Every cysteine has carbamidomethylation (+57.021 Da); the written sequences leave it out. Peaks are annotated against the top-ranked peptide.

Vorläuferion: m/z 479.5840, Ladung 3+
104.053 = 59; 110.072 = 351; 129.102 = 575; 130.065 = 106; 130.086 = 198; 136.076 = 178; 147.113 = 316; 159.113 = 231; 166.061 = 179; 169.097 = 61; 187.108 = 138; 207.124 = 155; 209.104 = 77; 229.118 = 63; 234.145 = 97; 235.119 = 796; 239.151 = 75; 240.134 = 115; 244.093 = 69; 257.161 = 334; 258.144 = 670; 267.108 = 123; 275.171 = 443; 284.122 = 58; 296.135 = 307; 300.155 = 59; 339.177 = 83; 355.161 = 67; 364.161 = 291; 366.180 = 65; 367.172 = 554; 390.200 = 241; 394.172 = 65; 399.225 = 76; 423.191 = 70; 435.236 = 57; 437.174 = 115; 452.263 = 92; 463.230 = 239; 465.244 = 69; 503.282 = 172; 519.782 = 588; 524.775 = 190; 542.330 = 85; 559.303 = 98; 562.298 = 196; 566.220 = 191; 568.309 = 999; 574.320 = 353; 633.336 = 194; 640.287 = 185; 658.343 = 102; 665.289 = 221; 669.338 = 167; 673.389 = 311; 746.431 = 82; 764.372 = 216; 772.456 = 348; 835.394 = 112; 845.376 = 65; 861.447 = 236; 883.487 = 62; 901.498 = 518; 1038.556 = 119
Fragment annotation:
ion	m/z
y1 +K	147.113
y2 +Q	275.171
y3 +D	390.200
y4 +L	503.282
y5 +A	574.320
y6 +V	673.389
y7 +V	772.456
y8 +E	901.498
y9 +H	1038.556
y9++	519.782
y10++ +P	568.309
y12++ +SD	669.338
b2 +VS	187.108
b6	665.289
y1-H2O	129.102
y1-NH3	130.086
y2-H2O	257.161
y2-NH3	258.144
y8-H2O	883.487
y10-H2O++	559.303
b2-H2O	169.097
b3-H2O	284.122
a2	159.113
internal PH-CO	207.124
internal EV	229.118
internal PH	235.119
internal DQ	244.093
internal HE	267.108
internal ALD	300.155
internal PHE	364.161
internal HEV	366.180
internal EVVA	399.225
internal PHEV	463.230
internal HEVV	465.244
internal PHEVV	562.298
internal PHEVVA	633.336
imm H	110.072
Potential peptides: {"VSDPHEVVALDQK": 0.99}
Precursor error: -0.4 ppm
Bond coverage: 12 of 12
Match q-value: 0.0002
From protein: Small ribosomal subunit protein bS1 (PBR_2594, D8DYU9)
Position in protein: 249-261
Taxon: Segatella baroniae
Order not shown by the fragments: none

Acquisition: The sample was obtained from Segatella baroniae B14. Prevotella bryantii B14 was grown anaerobically with or without monensin (ethanol vehicle control) and sampled over 72 h for label-free proteomics. The design compares monensin-treated and control cultures across time points, with triplicate cultures. Experimental condition: strain: B14; material: cells; medium: M2-B. Proteolysis was carried out with trypsin. Acquisition details: instrument Q Exactive HF, fragmentation HCD.